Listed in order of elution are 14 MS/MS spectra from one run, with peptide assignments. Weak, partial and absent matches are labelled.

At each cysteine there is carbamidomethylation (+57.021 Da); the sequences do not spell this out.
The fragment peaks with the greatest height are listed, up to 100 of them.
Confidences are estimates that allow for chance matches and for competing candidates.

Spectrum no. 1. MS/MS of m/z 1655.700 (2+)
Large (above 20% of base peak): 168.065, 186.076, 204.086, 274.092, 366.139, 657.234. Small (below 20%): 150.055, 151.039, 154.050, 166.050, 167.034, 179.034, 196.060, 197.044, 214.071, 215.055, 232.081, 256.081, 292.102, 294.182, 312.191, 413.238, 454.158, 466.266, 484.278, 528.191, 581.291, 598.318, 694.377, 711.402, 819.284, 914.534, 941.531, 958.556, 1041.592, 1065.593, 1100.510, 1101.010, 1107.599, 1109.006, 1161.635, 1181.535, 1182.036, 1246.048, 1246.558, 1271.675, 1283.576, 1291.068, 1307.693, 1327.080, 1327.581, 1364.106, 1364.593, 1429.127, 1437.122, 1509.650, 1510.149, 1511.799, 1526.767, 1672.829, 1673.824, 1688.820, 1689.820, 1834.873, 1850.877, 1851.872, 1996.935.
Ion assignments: b3 (312.191), b4 (413.238), b5 (484.278), b6 (598.318), b7 (711.402), b3-H2O (294.182), b5-H2O (466.266), b6-NH3 (581.291), b7-NH3 (694.377), ox HexNAc-2H2O (168.065), ox HexNAc-H2O (186.076), ox HexNAc (204.086), ox NeuAc-H2O (274.092), ox NeuAc (292.102), ox HexHexNAc (366.139), ox Hex2HexNAc (528.191), ox HexHexNAcNeuAc (657.234), Y0 (958.556), Y1 (1161.635), Y1+Fuc (1307.693), Y3 (1526.767), Y4 (1688.820), Y5 (1850.877), Y4 M+1 (1689.820), Y5 M+1 (1851.872)
Leading candidate: TPLTAN[Glycan:HexNAc4Hex5Fuc1NeuAc2]ITK isolated at M+1 (probable, 90%)
Mods: an N-glycan of composition HexNAc4Hex5Fuc1NeuAc2 on N6
Formula: C132H221N17O79
Matched intensity: 78%
Backbone bonds with an ion: 5 of 8
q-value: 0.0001

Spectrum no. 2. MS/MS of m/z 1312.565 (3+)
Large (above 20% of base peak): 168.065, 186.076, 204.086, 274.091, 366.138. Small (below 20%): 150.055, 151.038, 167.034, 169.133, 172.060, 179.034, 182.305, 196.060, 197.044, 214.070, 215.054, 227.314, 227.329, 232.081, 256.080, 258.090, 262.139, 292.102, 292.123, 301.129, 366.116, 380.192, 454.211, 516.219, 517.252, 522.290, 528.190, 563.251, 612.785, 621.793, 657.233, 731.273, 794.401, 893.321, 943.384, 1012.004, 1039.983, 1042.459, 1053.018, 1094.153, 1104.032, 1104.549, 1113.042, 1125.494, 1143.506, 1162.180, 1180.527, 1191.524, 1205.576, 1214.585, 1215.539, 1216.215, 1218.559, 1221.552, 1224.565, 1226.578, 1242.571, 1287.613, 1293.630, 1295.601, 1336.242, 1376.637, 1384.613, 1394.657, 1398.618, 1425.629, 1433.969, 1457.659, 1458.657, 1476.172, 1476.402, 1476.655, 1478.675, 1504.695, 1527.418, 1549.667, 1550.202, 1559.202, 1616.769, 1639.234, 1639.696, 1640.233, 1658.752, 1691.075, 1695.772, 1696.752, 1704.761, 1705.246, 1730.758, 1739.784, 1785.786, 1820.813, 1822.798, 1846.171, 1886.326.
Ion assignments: y2 (262.139), y4 (522.290), y7 (794.401), b3 (380.192), b4 (517.252), ox HexNAc-2H2O (168.065), ox HexNAc-H2O (186.076), ox HexNAc (204.086), ox NeuAc-H2O (274.091), ox NeuAc (292.102), ox HexHexNAc (366.138), ox Hex2HexNAc (528.190), ox HexHexNAcNeuAc (657.233), Y1^2 (1113.042), Y2^2 (1214.585), Y3^2 (1295.601), Y4^2 (1376.637), Y5^2 (1457.659)
Leading candidate: ELHHLQEQN[Glycan:HexNAc4Hex5NeuAc1]VSNAFLDK (probable, 90%)
Mods: an N-glycan of composition HexNAc4Hex5NeuAc1 on N9
Formula: C161H255N31O82
Matched intensity: 68%
Backbone bonds with an ion: 5 of 16
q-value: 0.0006

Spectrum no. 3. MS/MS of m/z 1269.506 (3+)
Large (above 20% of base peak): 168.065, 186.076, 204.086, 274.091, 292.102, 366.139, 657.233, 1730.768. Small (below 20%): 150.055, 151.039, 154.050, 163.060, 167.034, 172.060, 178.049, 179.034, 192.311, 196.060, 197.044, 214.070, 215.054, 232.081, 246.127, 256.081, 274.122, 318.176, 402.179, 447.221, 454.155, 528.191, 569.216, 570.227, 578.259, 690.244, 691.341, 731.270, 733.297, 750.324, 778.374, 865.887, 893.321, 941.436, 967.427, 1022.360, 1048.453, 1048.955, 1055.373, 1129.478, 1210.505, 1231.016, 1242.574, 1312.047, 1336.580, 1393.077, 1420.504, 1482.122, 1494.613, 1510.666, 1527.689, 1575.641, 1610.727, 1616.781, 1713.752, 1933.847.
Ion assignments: y3 (318.176), y4 (447.221), y5 (578.259), y6 (691.341), y7 (778.374), y8 (941.436), b2 (274.122), b3 (402.179), b6 (750.324), b5-NH3 (570.227), b6-NH3 (733.297), a2 (246.127), ox HexNAc-2H2O (168.065), ox HexNAc-H2O (186.076), ox HexNAc (204.086), ox NeuAc-H2O (274.091), ox NeuAc (292.102), ox HexHexNAc (366.139), ox Hex2HexNAc (528.191), ox HexHexNAcNeuAc (657.233), Y1^2 (865.887), Y2^2 (967.427), Y3^2 (1048.453), Y4^2 (1129.478), Y0 (1527.689), Y1 (1730.768), Y2 (1933.847), Y3^2 M+1 (1048.955)
Leading candidate: CIQAN[Glycan:HexNAc5Hex6NeuAc1]YSLMENGK (probable, 90%)
Mods: an N-glycan of composition HexNAc5Hex6NeuAc1 on N5
Formula: C150H244N24O85S2
Matched intensity: 82%
Backbone bonds with an ion: 8 of 12
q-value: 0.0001

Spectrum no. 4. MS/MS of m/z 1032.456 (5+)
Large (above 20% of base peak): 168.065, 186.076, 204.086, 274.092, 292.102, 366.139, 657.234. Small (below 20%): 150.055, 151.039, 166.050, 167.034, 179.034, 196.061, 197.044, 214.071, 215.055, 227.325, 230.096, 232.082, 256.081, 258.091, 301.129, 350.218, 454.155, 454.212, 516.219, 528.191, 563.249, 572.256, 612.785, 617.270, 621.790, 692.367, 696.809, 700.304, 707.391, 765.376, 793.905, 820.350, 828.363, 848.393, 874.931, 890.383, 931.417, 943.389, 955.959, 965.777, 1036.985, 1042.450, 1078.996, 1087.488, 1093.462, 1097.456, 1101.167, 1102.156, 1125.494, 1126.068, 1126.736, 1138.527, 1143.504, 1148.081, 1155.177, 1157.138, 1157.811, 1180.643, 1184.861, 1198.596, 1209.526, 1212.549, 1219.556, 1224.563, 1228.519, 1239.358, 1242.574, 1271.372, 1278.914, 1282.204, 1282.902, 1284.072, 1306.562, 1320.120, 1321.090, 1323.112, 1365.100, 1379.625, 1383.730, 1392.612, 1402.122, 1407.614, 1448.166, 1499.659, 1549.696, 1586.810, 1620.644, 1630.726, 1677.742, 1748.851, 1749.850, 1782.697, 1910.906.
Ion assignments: y9 (1097.456), y12 (1392.612), y12^2 (696.809), y15 (1677.742), y17^2 (931.417), y20^2 (1078.996), y27^2 (1448.166), y27^3 (965.777), b2 (301.129), b4 (516.219), b6 (700.304), b7 (828.363), b8 (943.389), b9 (1042.450), b10 (1143.504), b10^2 (572.256), b11 (1242.574), b11^2 (621.790), b13 (1499.659), b15^2 (848.393), b21^2 (1138.527), y23-H2O^2 (1212.549), b10-H2O (1125.494), b10-H2O^2 (563.249), b11-H2O (1224.563), b11-H2O^2 (612.785), ox HexNAc-2H2O (168.065), ox HexNAc-H2O (186.076), ox HexNAc (204.086), ox NeuAc-H2O (274.092), ox NeuAc (292.102), ox HexHexNAc (366.139), ox Hex2HexNAc (528.191), ox HexHexNAcNeuAc (657.234), Y0^3 (1379.625), internal-PC-CO (230.096), internal-PC (258.091), internal-VPCP (454.212)
Leading candidate: HYTNPSQDVTVPCPVPSTPPTPSPSTPPTPSPSCCHPR with O-linked sugar of composition HexNAc2Hex2NeuAc1 (+1021.360 Da); the site is not settled (probable, 90%)

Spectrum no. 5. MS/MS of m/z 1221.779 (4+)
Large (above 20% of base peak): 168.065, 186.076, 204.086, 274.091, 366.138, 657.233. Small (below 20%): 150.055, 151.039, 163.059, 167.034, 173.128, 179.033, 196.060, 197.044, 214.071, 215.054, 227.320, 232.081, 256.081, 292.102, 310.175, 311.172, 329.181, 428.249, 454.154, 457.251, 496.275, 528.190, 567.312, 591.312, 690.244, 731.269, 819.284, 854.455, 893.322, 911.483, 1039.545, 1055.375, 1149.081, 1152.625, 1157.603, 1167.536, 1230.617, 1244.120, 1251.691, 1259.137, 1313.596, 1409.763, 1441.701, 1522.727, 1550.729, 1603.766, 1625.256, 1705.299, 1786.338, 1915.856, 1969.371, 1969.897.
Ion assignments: y2 (310.175), y4 (496.275), y5 (567.312), y8 (854.455), y9 (911.483), y10 (1039.545), y11 (1152.625), y12 (1251.691), y14 (1409.763), b3 (329.181), b4 (428.249), b5 (591.312), b3-H2O (311.172), a2 (173.128), ox HexNAc-2H2O (168.065), ox HexNAc-H2O (186.076), ox HexNAc (204.086), ox NeuAc-H2O (274.091), ox NeuAc (292.102), ox HexHexNAc (366.138), ox Hex2HexNAc (528.190), ox HexHexNAcNeuAc (657.233), Y0^2 (1157.603), Y1^2 (1259.137), Y3^2 (1441.701), Y4^2 (1522.727), Y5^2 (1603.766)
Leading candidate: VTQVYAEN[Glycan:HexNAc5Hex6NeuAc2]GTVLQGSTVASVYK (probable, 90%)
Mods: an N-glycan of composition HexNAc5Hex6NeuAc2 on N8
Formula: C200H323N33O106
Matched intensity: 86%
Backbone bonds with an ion: 12 of 21
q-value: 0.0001

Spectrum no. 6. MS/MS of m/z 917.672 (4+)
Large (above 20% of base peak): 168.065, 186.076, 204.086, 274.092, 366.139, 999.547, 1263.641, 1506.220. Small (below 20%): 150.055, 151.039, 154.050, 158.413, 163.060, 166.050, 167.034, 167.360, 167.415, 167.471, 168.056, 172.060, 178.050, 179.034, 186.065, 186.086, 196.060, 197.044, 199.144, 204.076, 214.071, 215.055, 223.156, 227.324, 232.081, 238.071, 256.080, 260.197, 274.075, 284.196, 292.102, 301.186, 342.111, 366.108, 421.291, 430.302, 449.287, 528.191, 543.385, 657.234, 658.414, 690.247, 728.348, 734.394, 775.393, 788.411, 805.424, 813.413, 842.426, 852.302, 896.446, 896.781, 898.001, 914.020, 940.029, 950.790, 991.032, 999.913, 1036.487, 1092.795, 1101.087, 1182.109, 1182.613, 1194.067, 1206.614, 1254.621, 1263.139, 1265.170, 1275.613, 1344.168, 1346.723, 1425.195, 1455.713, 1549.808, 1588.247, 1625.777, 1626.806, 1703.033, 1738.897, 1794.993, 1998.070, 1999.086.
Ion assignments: y2 (260.197), y4 (430.302), y5 (543.385), y6 (658.414), y12 (1346.723), b2 (199.144), b4 (449.287), a4 (421.291), ox HexNAc-2H2O (168.065), ox HexNAc-H2O (186.076), ox HexNAc (204.086), ox NeuAc-H2O (274.092), ox NeuAc (292.102), ox HexHexNAc (366.139), ox Hex2HexNAc (528.191), ox HexHexNAcNeuAc (657.234), Y2^3 (734.394), Y3^3 (788.411), Y4^3 (842.426), Y5^3 (896.446), Y0^2 (898.001), Y1^2 (999.547), Y2^2 (1101.087), Y3^2 (1182.109), Y4^2 (1263.139), Y5^2 (1344.168), Y0 (1794.993), Y1 (1998.070), internal-IGL (284.196), Y5^3 M+1 (896.781), Y3^2 M+1 (1182.613), Y4^2 M+1 (1263.641), Y1 M+1 (1999.086)
Leading candidate: VVLHPN[Glycan:HexNAc3Hex6NeuAc1]YSQVDIGLIK (probable, 90%)
Mods: an N-glycan of composition HexNAc3Hex6NeuAc1 on N6
Formula: C154H251N25O76
Matched intensity: 73%
Backbone bonds with an ion: 6 of 15
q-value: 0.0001

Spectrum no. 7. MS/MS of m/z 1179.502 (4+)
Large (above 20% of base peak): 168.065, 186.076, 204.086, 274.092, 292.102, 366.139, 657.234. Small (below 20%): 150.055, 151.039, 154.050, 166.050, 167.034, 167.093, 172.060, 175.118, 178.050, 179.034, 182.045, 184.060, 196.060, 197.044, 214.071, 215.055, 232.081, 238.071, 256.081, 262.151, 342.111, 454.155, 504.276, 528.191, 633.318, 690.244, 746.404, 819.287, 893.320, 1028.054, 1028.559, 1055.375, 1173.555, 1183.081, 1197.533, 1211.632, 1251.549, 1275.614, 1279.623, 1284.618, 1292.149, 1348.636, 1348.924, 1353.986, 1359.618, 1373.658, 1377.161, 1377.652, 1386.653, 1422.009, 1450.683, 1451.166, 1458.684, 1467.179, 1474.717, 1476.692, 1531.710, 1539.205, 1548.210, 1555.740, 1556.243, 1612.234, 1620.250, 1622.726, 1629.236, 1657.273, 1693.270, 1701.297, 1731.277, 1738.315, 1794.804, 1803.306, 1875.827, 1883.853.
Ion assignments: none made
Leading candidate: no confident match

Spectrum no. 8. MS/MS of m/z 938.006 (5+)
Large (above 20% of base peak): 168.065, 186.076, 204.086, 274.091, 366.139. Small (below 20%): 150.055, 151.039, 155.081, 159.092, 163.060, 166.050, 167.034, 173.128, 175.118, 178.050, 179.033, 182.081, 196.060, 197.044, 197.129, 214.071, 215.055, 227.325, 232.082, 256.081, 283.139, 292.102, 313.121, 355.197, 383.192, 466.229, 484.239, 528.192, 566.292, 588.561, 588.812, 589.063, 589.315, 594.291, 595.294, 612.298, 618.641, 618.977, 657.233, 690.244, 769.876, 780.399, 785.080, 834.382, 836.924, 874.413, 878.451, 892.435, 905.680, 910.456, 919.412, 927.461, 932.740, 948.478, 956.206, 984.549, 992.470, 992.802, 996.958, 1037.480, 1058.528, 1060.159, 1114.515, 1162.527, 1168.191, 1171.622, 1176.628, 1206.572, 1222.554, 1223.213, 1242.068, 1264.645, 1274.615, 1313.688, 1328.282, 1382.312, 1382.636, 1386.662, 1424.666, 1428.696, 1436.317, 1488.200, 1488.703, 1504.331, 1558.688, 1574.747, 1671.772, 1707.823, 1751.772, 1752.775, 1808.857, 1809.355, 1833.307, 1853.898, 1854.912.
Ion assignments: y1 (175.118), y8 (874.413), y10 (1058.528), y11 (1171.622), y13 (1313.688), y14 (1428.696), y18 (1853.898), y18^2 (927.461), y18^3 (618.641), b9 (919.412), ox HexNAc-2H2O (168.065), ox HexNAc-H2O (186.076), ox HexNAc (204.086), ox NeuAc-H2O (274.091), ox NeuAc (292.102), ox HexHexNAc (366.139), ox Hex2HexNAc (528.192), ox HexHexNAcNeuAc (657.233), Y1^3 (992.470), Y2^3 (1060.159), Y4^3 (1168.191), Y0^2 (1386.662), Y1^2 (1488.200), Y4^2 (1751.772), internal-DGIP (383.192), y18^3 M+1 (618.977), Y1^3 M+1 (992.802), Y1^2 M+1 (1488.703), y18 M+1 (1854.912)
Leading candidate: N[Glycan:HexNAc4Hex5NeuAc1]ISDGFDGIPDNVDAALALPAHSYSGR (probable, 90%)
Mods: an N-glycan of composition HexNAc4Hex5NeuAc1 on N1
Formula: C193H301N39O95
Matched intensity: 68%
Backbone bonds with an ion: 7 of 26
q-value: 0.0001

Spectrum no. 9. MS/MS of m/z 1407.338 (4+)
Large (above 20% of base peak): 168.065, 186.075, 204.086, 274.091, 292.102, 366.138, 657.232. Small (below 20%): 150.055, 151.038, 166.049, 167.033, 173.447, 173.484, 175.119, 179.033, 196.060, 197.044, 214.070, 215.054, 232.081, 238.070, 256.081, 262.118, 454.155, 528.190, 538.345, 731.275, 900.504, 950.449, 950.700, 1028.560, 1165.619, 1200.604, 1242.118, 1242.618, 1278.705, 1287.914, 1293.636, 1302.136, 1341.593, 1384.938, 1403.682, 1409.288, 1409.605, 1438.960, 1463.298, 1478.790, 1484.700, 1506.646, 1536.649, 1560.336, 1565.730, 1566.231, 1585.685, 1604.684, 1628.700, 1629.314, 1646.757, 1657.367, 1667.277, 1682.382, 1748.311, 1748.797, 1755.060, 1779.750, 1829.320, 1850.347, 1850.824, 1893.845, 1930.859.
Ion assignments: y1 (175.119), y4 (538.345), y7 (900.504), y8 (1028.560), y9 (1165.619), y10 (1278.705), y12 (1478.790), b2 (262.118), ox HexNAc-2H2O (168.065), ox HexNAc-H2O (186.075), ox HexNAc (204.086), ox NeuAc-H2O (274.091), ox NeuAc (292.102), ox HexHexNAc (366.138), ox Hex2HexNAc (528.190), ox HexHexNAcNeuAc (657.232), Y0^2 (1200.604), Y1^2 (1302.136), Y2^2 (1403.682), Y3^2 (1484.700), Y4^2 (1565.730), Y5^2 (1646.757), Y4^2 M+1 (1566.231)
Leading candidate: FN[Glycan:HexNAc6Hex7NeuAc3]LTETSEAEIHQSFQHLLR (probable, 90%)
Mods: an N-glycan of composition HexNAc6Hex7NeuAc3 on N2
Formula: C229H361N39O123
Matched intensity: 79%
Backbone bonds with an ion: 8 of 19
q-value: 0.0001

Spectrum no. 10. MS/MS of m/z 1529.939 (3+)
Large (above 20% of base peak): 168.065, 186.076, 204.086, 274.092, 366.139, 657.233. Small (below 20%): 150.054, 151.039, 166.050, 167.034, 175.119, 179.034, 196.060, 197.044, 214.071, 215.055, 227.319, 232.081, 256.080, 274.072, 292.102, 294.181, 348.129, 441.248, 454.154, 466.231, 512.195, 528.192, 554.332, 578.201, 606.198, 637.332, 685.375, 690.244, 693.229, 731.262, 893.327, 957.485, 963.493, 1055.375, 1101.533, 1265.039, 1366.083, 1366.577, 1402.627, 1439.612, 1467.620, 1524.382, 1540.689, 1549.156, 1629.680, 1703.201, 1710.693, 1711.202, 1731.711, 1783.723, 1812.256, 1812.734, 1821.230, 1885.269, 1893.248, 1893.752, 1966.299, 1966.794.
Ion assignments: y2 (294.181), y3 (441.248), y4 (554.332), y5 (685.375), y8 (957.485), b5 (606.198), b6 (693.229), a5 (578.201), ox HexNAc-2H2O (168.065), ox HexNAc-H2O (186.076), ox HexNAc (204.086), ox NeuAc-H2O (274.092), ox NeuAc (292.102), ox HexHexNAc (366.139), ox HexHexNAcFuc (512.195), ox Hex2HexNAc (528.192), ox HexHexNAcNeuAc (657.233), Y1^2 (1366.083), Y2^2 (1467.620), Y4^2 (1629.680), Y5^2 (1710.693), Y1^2 M+1 (1366.577), Y5^2 M+1 (1711.202)
Leading candidate: CSDGWSFDATTLDDN[Glycan:HexNAc4Hex5Fuc1NeuAc1]GTMLFFK (probable, 90%)
Mods: an N-glycan of composition HexNAc4Hex5Fuc1NeuAc1 on N15
Formula: C190H287N31O95S2
Matched intensity: 82%
Backbone bonds with an ion: 7 of 21
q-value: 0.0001

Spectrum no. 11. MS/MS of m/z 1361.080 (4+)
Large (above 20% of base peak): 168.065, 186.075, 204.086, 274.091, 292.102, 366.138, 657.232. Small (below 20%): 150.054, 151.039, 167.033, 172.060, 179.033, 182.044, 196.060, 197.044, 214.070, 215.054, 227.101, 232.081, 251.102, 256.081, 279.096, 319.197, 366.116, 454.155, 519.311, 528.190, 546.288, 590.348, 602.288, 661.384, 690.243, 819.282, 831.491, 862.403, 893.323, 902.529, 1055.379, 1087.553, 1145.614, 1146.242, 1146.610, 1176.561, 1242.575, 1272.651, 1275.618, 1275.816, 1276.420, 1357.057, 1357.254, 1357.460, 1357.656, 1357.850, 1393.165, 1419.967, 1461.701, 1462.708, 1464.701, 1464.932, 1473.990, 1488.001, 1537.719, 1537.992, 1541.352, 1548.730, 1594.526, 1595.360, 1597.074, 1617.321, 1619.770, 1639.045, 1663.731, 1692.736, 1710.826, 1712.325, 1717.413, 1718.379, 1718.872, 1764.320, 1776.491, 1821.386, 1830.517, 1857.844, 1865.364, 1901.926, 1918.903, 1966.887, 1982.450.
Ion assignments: y5 (602.288), y7 (862.403), y9 (1087.553), y12 (1461.701), y13 (1548.730), y14 (1619.770), y17 (1918.903), y17-NH3 (1901.926), ox HexNAc-2H2O (168.065), ox HexNAc-H2O (186.075), ox HexNAc (204.086), ox NeuAc-H2O (274.091), ox NeuAc (292.102), ox HexHexNAc (366.138), ox Hex2HexNAc (528.190), ox HexHexNAcNeuAc (657.232), Y1^2 (1865.364), Y2^2 (1966.887), internal-PE (227.101), y12 M+1 (1462.708)
Leading candidate: NCGVN[Glycan:HexNAc4Hex5NeuAc1]CSGDVFTALIGEIASPNYPKPYPENSR isolated at M+1 (probable, 90%)
Mods: an N-glycan of composition HexNAc4Hex5NeuAc1 on N5
Formula: C225H351N47O104S2
Matched intensity: 75%
Backbone bonds with an ion: 7 of 31
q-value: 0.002

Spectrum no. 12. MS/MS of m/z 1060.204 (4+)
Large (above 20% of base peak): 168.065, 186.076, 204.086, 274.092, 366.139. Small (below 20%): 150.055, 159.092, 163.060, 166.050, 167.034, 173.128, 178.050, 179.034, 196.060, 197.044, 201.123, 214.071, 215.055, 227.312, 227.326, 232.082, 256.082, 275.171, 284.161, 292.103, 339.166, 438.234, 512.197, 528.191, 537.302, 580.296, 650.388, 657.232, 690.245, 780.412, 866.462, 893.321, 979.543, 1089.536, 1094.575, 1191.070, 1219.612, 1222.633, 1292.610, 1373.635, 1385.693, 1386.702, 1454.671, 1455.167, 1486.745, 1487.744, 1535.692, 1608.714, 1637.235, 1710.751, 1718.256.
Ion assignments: y3 (275.171), y4 (438.234), y5 (537.302), y6 (650.388), y8 (866.462), y9 (979.543), y10 (1094.575), y11 (1222.633), y12 (1385.693), y13 (1486.745), b2 (201.123), b3-H2O (284.161), a2 (173.128), ox HexNAc-2H2O (168.065), ox HexNAc-H2O (186.076), ox HexNAc (204.086), ox NeuAc-H2O (274.092), ox NeuAc (292.103), ox HexHexNAc (366.139), ox HexHexNAcFuc (512.197), ox Hex2HexNAc (528.191), ox HexHexNAcNeuAc (657.232), Y0^2 (1089.536), Y1^2 (1191.070), Y2^2 (1292.610), Y3^2 (1373.635), Y4^2 (1454.671), Y5^2 (1535.692), y12 M+1 (1386.702), Y4^2 M+1 (1455.167), y13 M+1 (1487.744)
Leading candidate: SLTFN[Glycan:HexNAc4Hex5Fuc1NeuAc1]ETYQDISELVYGAK (probable, 90%)
Mods: an N-glycan of composition HexNAc4Hex5Fuc1NeuAc1 on N5
Formula: C177H277N27O91
Matched intensity: 89%
Backbone bonds with an ion: 11 of 18
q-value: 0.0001

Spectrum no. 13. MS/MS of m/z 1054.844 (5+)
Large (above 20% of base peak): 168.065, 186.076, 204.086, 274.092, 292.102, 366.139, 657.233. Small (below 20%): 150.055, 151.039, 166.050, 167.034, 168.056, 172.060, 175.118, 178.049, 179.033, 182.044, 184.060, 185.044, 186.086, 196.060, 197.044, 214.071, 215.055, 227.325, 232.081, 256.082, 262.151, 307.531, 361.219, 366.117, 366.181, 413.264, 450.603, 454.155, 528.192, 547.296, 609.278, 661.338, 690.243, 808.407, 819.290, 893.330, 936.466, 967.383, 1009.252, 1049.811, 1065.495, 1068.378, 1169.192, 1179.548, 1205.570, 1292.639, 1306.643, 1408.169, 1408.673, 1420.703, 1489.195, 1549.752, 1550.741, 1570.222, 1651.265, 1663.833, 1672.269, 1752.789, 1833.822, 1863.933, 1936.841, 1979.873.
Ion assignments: y1 (175.118), y2 (262.151), y3 (361.219), y4 (547.296), y5 (661.338), y6 (808.407), y7 (936.466), y8 (1065.495), y9 (1179.548), y10 (1292.639), y11 (1420.703), y12 (1549.752), ox HexNAc-2H2O (168.065), ox HexNAc-H2O (186.076), ox HexNAc (204.086), ox NeuAc-H2O (274.092), ox NeuAc (292.102), ox HexHexNAc (366.139), ox Hex2HexNAc (528.192), ox HexHexNAcNeuAc (657.233), Y1^2 (1306.643), Y2^2 (1408.169), Y3^2 (1489.195), Y4^2 (1570.222), Y5^2 (1651.265), Y2^2 M+1 (1408.673)
Leading candidate: MLN[Glycan:HexNAc5Hex6NeuAc3]TSSLLEQLNEQFNWVSR (probable, 90%)
Mods: an N-glycan of composition HexNAc5Hex6NeuAc3 on N3
Formula: C214H341N37O113S
Matched intensity: 80%
Backbone bonds with an ion: 12 of 19
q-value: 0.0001

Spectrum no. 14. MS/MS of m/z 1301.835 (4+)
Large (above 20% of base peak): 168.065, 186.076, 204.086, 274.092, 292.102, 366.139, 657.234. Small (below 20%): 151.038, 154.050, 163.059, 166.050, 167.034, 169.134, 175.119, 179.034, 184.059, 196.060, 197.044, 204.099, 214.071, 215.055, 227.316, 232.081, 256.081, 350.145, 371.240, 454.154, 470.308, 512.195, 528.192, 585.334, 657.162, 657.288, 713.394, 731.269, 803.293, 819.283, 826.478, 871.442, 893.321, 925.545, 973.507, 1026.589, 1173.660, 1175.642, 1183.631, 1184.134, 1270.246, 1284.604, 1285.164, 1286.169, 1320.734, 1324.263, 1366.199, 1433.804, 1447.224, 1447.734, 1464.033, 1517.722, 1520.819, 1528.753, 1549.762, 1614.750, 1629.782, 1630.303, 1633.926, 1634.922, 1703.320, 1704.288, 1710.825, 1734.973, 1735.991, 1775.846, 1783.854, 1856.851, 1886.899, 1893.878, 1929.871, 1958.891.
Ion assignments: y1 (175.119), y3 (371.240), y4 (470.308), y5 (585.334), y6 (713.394), y7 (826.478), y8 (925.545), y9 (1026.589), y10 (1173.660), y11 (1320.734), y12 (1433.804), y14 (1633.926), y15 (1734.973), b9-NH3 (973.507), ox HexNAc-2H2O (168.065), ox HexNAc-H2O (186.076), ox HexNAc (204.086), ox NeuAc-H2O (274.092), ox NeuAc (292.102), ox HexHexNAc (366.139), ox HexHexNAcFuc (512.195), ox Hex2HexNAc (528.192), ox HexHexNAcNeuAc (657.234), Y1^2 (1183.631), Y2^2 (1285.164), Y3^2 (1366.199), Y4^2 (1447.224), Y1^2 M+1 (1184.134), Y4^2 M+1 (1447.734), y14 M+1 (1634.922), y15 M+1 (1735.991)
Leading candidate: VSNQTLSLFFTVLQDVPVR, glycosylated (about 3041 Da of glycan, composition uncertain) (probable, 90%)

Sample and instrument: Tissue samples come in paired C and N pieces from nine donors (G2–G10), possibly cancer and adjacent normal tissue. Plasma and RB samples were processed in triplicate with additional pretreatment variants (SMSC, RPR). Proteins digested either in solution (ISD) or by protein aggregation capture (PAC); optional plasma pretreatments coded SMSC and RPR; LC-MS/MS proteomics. The sample: material: plasma. Enzymatic digestion was performed using trypsin. Precursor fragmentation: HCD.